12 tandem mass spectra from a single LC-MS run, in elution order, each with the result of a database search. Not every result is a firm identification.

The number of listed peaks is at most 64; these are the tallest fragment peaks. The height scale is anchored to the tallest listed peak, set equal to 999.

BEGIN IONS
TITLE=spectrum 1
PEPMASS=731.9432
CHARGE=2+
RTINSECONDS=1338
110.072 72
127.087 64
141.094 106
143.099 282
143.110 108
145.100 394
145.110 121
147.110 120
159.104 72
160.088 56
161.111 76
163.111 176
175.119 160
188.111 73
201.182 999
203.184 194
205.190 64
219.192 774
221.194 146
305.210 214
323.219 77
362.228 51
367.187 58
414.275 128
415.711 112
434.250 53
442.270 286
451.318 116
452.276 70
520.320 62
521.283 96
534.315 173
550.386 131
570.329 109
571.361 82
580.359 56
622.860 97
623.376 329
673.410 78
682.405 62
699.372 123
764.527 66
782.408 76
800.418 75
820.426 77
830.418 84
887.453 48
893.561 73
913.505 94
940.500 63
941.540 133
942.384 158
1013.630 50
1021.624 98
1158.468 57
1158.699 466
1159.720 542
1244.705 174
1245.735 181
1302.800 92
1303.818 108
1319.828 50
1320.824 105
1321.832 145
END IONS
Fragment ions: 550.386 (y2 +K(+304.21)V), 764.527 (y4 +TI), 893.561 (y5 +E), 1021.624 (y6 +Q), 442.270 (b1 +(+304.21)-H), 570.329 (b2 +Q), 699.372 (b3 +E), 800.418 (b4 +T), 913.505 (b5 +I), 673.410 (b6²⁺ +K(+304.21)), 782.408 (b4-H2O), 414.275 (a1), 110.072 (imm H), 305.210 (whole tag)
Putative peptide: (+304.21)-HQETIK(+304.21)V [highly likely, 85%]
Mods: an iTRAQ 8-plex tag on the N-terminus and an iTRAQ 8-plex tag on K6; Precursor mass error: -3.2 ppm; Bonds covered: 6 of 6; Organism: Penaeus vannamei; Peptide ends: one end was not made by the enzyme

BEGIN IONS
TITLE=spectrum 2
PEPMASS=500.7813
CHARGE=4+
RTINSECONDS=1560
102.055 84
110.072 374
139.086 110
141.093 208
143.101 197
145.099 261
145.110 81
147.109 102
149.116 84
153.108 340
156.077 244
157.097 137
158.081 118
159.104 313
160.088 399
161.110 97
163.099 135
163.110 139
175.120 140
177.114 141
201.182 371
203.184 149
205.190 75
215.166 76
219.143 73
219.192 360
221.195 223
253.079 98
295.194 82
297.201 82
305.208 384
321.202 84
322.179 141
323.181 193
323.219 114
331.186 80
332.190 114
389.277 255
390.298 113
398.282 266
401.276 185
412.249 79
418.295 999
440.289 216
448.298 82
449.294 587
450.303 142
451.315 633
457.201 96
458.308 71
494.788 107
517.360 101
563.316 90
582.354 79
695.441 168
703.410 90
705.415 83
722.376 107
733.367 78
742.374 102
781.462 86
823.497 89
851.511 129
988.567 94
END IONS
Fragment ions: 451.315 (y1 +K(+304.21)), 851.511 (y5), 988.567 (y6 +H), 494.788 (y6²⁺), 563.316 (y7²⁺ +H), 742.374 (y11²⁺), 418.295 (b1 +(+304.21)-L), 517.360 (b2 +V), 733.367 (y11-H2O²⁺), 390.298 (a1), 102.055 (imm E), 110.072 (imm H), 305.208 (whole tag)
Putative peptide: (+304.21)-LVGEGN(+0.98)HHAESIK(+304.21) [more likely than not, 80%] / (+304.21)-LVGEGNHHAESIK(+304.21) isolated at M+1 [less likely, 10%]
The extra dalton could be deamidation or an isotope peak.
Organism: Penaeus vannamei

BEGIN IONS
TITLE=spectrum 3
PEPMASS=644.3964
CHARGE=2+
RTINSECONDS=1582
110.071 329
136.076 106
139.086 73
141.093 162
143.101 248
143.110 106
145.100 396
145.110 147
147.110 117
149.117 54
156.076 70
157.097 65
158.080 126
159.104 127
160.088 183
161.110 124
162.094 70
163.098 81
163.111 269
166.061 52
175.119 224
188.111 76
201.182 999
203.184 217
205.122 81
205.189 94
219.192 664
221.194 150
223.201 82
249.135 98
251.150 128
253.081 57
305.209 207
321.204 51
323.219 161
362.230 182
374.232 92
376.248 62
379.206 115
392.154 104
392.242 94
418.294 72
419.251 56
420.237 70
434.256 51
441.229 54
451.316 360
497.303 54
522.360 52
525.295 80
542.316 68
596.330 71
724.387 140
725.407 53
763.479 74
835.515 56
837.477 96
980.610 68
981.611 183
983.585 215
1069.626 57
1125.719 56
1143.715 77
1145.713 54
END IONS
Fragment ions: 451.316 (y1 +K(+304.21)), 392.242 (b1 +(+304.21)-S), 596.330 (b3 +GF), 724.387 (b5 +GA), 837.477 (b6 +L), 305.209 (whole tag)
Putative peptide: (+304.21)-SGFGALK(+304.21) [less likely, 30%] / (+304.21)-GYAGAIK(+304.21) [less likely, 10%]
The evidence is split between these peptides.

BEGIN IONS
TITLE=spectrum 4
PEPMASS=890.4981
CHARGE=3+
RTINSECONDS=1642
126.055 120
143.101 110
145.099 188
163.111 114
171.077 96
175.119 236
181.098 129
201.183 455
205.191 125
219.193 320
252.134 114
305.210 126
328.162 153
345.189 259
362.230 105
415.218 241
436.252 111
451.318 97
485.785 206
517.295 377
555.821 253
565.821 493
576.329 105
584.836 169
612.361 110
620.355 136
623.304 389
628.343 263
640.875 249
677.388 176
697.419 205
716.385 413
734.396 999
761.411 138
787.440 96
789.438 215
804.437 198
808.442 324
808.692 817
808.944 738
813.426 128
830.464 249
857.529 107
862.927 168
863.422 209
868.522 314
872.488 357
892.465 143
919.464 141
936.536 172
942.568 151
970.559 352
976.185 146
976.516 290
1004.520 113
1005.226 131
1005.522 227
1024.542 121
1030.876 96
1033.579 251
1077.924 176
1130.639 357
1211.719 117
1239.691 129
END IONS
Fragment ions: 451.318 (y1 +K(+304.21)), 936.536 (y6), 1033.579 (y7 +P), 517.295 (y7²⁺), 1130.639 (y8 +P), 565.821 (y8²⁺), 677.388 (b3 +(+304.21)-RSE), 436.252 (b5²⁺ +PP), 970.559 (b6 +V), 485.785 (b6²⁺), 584.836 (b8²⁺ +PT), 1239.691 (b9 +A), 620.355 (b9²⁺), 576.329 (b8-NH3²⁺), 761.411 (b12-NH3²⁺), 942.568 (a6), 305.210 (whole tag)
Putative peptide: (+304.21)-RSEPPVPTAPTTPPPTEASK(+304.21) isolated at M+1 [highly likely, 90%]
Mods: an iTRAQ 8-plex tag on the N-terminus and an iTRAQ 8-plex tag on K20; Bonds covered: 9 of 19; Organism: Penaeus vannamei

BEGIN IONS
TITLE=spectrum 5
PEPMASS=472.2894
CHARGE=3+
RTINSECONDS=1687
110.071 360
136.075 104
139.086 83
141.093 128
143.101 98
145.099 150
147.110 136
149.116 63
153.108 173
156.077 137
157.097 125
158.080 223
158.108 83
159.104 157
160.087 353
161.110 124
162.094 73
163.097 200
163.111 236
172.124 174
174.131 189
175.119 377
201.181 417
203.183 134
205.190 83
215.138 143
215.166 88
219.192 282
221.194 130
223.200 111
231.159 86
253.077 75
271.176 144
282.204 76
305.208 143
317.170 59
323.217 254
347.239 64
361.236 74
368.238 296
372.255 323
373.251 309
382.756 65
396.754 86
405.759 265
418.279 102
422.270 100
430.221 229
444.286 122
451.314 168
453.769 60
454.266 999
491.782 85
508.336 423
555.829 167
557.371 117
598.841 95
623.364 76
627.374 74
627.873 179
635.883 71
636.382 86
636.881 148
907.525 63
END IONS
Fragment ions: 451.314 (y1 +K(+304.21)), 508.336 (y2 +G), 623.364 (y3 +N(+0.98)), 231.159 (b1²⁺ +(+304.21)-R), 361.236 (b3²⁺ +LF), 396.754 (b4²⁺ +A), 907.525 (b5 +N(+0.98)), 454.266 (b5²⁺), 557.371 (b2-NH3), 305.208 (whole tag)
Putative peptide: (+304.21)-RLFAN(+0.98)GK(+304.21) [almost certain, 98%]
Mods: an iTRAQ 8-plex tag on the N-terminus, deamidation on N5 and an iTRAQ 8-plex tag on K7; Precursor mass error: -6.3 ppm; Bonds covered: 5 of 6; Organism: Penaeus vannamei

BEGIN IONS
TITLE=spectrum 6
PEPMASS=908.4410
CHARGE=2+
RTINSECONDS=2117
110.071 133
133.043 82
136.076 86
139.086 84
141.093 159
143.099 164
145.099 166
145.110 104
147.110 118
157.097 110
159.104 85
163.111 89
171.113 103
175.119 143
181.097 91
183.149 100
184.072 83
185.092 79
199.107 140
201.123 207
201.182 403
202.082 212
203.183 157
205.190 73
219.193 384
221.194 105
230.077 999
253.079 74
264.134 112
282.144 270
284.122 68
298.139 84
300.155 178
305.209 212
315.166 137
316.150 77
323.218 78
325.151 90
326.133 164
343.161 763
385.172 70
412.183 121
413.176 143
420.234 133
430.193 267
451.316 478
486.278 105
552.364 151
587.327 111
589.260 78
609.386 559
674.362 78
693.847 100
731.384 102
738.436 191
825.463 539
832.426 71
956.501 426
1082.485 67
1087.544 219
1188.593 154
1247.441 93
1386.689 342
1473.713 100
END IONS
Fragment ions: 451.316 (y1 +K(+304.21)), 552.364 (y2 +T), 609.386 (y3 +G), 738.436 (y4 +E), 825.463 (y5 +S), 956.501 (y6 +M), 1087.544 (y7 +M), 1188.593 (y8 +T), 1386.689 (y10 +PT), 693.847 (y10²⁺), 1473.713 (y11 +S), 230.077 (b2 +ND), 343.161 (b3 +L), 430.193 (b4 +S), 325.151 (b3-H2O), 326.133 (b3-NH3), 412.183 (b4-H2O), 202.082 (a2), 315.166 (a3), 157.097 (SP-CO internal), 171.113 (PT-CO internal), 181.097 (PT-H2O internal), 185.092 (SP internal), 199.107 (PT internal), 201.123 (LS internal), 282.144 (PTT-H2O internal), 298.139 (DLS-H2O internal), 300.155 (PTT internal), 316.150 (DLS internal)
Putative peptide: NDLSPTTMMSEGTK(+304.21) [almost certain, 99%]
Mods: an iTRAQ 8-plex tag on K14; Precursor mass error: -1.2 ppm; Bonds covered: 11 of 13; Organism: Penaeus vannamei

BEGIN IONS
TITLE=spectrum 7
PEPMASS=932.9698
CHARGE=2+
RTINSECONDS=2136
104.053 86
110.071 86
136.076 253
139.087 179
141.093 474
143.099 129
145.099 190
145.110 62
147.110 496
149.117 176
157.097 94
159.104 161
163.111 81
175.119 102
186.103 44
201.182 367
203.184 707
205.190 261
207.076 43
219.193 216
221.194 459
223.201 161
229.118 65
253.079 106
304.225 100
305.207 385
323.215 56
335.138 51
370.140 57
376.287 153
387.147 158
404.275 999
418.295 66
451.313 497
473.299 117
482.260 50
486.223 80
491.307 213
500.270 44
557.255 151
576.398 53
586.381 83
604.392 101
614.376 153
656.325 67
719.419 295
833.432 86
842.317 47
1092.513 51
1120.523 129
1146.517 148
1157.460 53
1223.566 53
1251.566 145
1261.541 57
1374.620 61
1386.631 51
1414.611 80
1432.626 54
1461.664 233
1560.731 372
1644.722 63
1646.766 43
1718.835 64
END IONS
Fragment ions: 451.313 (y1 +K(+304.21)), 614.376 (y2 +Y), 1146.517 (y7), 1261.541 (y8 +D), 1374.620 (y9 +L), 1461.664 (y10 +S), 404.275 (b1 +(+304.21)-V), 491.307 (b2 +S), 604.392 (b3 +L), 719.419 (b4 +D), 1120.523 (b8), 1251.566 (b9 +M), 1414.611 (b10 +Y), 473.299 (b2-H2O), 586.381 (b3-H2O), 376.287 (a1), 576.398 (a3), 1223.566 (a9), 1386.631 (a10), 104.053 (imm M), 136.076 (imm Y)
Putative peptide: (+304.21)-VSLDSN(-17.03)GC(+57.02)MYK(+304.21) [more likely than not, 70%]

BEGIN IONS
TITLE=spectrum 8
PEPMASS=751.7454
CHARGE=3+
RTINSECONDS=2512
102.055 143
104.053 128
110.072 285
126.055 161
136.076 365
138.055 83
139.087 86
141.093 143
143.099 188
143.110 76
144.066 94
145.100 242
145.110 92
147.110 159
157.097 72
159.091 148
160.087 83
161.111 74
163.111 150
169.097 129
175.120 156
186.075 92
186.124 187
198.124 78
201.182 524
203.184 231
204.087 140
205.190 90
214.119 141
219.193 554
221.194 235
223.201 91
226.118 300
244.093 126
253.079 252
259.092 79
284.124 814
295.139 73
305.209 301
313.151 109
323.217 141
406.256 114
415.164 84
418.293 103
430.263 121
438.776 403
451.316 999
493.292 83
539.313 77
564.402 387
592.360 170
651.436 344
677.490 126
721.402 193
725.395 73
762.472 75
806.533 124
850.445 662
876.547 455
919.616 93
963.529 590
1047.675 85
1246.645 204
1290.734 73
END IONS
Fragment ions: 451.316 (y1 +K(+304.21)), 564.402 (y2 +L), 651.436 (y3 +S), 876.547 (y5 +PQ), 438.776 (y5²⁺), 406.256 (b1 +(+304.21)-T), 493.292 (b2 +S), 592.360 (b3 +V), 721.402 (b4 +E), 850.445 (b5 +E), 963.529 (b6 +L), 1246.645 (b9 +PAD), 762.472 (y4-NH3), 430.263 (y5-NH3²⁺), 284.124 (PAD internal), 295.139 (PQS-H2O internal), 313.151 (PQS internal), 415.164 (PADM internal), 102.055 (imm E), 104.053 (imm M)
Putative peptide: (+304.21)-TSVEELPADMPQSLK(+304.21) [almost certain, 99%]
Mods: an iTRAQ 8-plex tag on the N-terminus and an iTRAQ 8-plex tag on K15; Precursor mass error: -1.8 ppm; Bonds covered: 11 of 14; Organism: Penaeus vannamei; Peptide ends: one end was not made by the enzyme

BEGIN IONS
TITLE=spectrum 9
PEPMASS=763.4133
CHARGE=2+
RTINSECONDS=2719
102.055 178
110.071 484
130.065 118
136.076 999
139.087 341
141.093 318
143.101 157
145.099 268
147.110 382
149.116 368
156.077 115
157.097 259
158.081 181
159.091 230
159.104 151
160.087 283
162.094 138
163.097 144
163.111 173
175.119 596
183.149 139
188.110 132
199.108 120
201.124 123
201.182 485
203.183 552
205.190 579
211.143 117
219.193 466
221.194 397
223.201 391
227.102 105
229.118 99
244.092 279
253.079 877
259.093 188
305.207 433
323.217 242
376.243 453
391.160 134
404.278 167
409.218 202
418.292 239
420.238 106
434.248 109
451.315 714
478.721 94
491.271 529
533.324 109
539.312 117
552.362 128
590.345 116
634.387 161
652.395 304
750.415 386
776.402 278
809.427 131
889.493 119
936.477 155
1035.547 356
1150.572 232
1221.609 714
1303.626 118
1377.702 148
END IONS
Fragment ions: 175.119 (y1 +R), 409.218 (y3 +YA), 750.415 (y6 +IVE), 936.477 (y8 +AD), 1035.547 (y9 +V), 1150.572 (y10 +D), 491.271 (b2 +(+304.21)-AD), 590.345 (b3 +V), 776.402 (b5 +AD), 889.493 (b6 +I), 102.055 (imm E), 136.076 (imm Y)
Putative peptide: (+304.21)-ADVADIVEYAR [almost certain, 99%]
Mods: an iTRAQ 8-plex tag on the N-terminus; Precursor mass error: +1.9 ppm; Bonds covered: 7 of 10; Organism: Penaeus vannamei; Peptide ends: one end was not made by the enzyme

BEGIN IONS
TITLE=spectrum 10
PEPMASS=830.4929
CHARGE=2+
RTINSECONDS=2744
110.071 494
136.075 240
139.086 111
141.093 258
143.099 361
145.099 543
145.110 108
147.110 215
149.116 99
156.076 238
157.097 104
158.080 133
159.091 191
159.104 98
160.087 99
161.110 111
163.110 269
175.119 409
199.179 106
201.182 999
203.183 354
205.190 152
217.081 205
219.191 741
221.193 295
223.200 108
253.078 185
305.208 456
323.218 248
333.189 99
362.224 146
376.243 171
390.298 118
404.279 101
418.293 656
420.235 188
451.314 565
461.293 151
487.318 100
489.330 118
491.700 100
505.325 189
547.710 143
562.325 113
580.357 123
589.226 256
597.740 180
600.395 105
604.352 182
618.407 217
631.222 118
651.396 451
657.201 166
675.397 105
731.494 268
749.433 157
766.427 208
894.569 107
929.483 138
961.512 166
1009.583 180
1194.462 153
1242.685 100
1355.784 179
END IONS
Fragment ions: 451.314 (y1 +K(+304.21)), 580.357 (y2 +E), 651.396 (y3 +A), 766.427 (y4 +N(+0.98)), 929.483 (y5 +Y), 1242.685 (y8 +SLL), 418.293 (b1 +(+304.21)-I), 505.325 (b2 +S), 618.407 (b3 +L), 731.494 (b4 +L), 1009.583 (b6 +YN(+0.98)), 487.318 (b2-H2O), 600.395 (b3-H2O), 390.298 (a1), 136.075 (imm Y)
Putative peptide: (+304.21)-ISLLYN(+0.98)AEK(+304.21) [almost certain, 99%]
Mods: an iTRAQ 8-plex tag on the N-terminus, deamidation on N6 and an iTRAQ 8-plex tag on K9; Precursor mass error: +0.5 ppm; Bonds covered: 8 of 8; Organism: Penaeus vannamei

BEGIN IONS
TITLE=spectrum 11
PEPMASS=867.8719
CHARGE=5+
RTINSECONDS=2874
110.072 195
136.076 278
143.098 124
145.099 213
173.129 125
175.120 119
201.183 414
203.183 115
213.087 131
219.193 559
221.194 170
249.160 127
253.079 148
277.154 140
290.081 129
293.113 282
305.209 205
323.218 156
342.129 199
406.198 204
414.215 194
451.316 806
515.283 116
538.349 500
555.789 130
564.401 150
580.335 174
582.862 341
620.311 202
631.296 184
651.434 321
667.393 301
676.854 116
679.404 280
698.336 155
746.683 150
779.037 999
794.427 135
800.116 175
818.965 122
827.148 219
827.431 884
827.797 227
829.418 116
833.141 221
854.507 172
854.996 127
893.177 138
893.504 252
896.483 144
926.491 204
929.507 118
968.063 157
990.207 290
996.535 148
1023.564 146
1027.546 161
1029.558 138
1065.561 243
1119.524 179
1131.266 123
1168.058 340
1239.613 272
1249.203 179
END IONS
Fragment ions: 451.316 (y1 +K(+304.21)), 538.349 (y2 +S), 667.393 (y3 +E), 827.431 (y4 +C(+57.02)), 414.215 (y4²⁺), 926.491 (y5 +V), 1027.546 (y6 +T), 582.862 (b5²⁺), 854.507 (b10²⁺), 968.063 (b12²⁺ +IN), 800.116 (b16³⁺), 1249.203 (b17²⁺ +V), 833.141 (b17³⁺), 110.072 (imm H)
Putative peptide: (+304.21)-GEQLK(+304.21)PEFVAINPQHTVPTLVDGDLTVC(+57.02)ESK(+304.21) isolated at M+1 [highly likely, 85%]
Mods: an iTRAQ 8-plex tag on the N-terminus, an iTRAQ 8-plex tag on K5, carbamidomethylation on C28 and an iTRAQ 8-plex tag on K31; Bonds covered: 11 of 30; Organism: Penaeus vannamei

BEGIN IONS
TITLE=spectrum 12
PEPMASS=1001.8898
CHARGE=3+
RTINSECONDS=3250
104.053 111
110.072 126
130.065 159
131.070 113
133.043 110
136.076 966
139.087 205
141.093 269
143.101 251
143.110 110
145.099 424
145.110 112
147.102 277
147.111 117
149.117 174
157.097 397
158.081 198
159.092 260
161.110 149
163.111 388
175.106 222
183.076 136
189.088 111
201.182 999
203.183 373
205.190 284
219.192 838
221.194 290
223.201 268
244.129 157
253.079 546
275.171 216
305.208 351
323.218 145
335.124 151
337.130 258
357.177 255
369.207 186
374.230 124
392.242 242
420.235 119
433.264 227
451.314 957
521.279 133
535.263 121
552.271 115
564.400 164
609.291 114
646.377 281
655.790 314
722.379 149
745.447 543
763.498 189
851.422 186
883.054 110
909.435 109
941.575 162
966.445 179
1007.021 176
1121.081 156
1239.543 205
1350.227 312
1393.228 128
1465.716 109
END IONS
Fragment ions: 451.314 (y1 +K(+304.21)), 564.400 (y2 +L), 763.498 (y4 +QA), 883.054 (y10²⁺), 392.242 (b1 +(+304.21)-S), 552.271 (b2 +C(+57.02)), 609.291 (b3 +G), 722.379 (b4 +L), 851.422 (b5 +E), 1239.543 (b9), 1465.716 (b11 +LI), 1007.021 (b13²⁺ +K(+304.21)D), 1121.081 (b15²⁺ +LD), 133.043 (imm C(cam))
Putative peptide: (+304.21)-SC(+57.02)GLEGTDDLIK(+304.21)DLDQALK(+304.21) [almost certain, 99%]
Mods: an iTRAQ 8-plex tag on the N-terminus, carbamidomethylation on C2, an iTRAQ 8-plex tag on K12 and an iTRAQ 8-plex tag on K19; Precursor mass error: +3.8 ppm; Bonds covered: 11 of 18; Organism: Penaeus vannamei; Peptide ends: one end was not made by the enzyme

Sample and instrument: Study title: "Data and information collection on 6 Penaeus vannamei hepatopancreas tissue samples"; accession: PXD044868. The sample analysed here came from Penaeus vannamei. Sample details: material: hepatopancreas; treatment: white spot syndrome virus infection; time: 12 h post infection. Enzyme used for proteolysis: trypsin. Spectra were acquired on Q Exactive HF.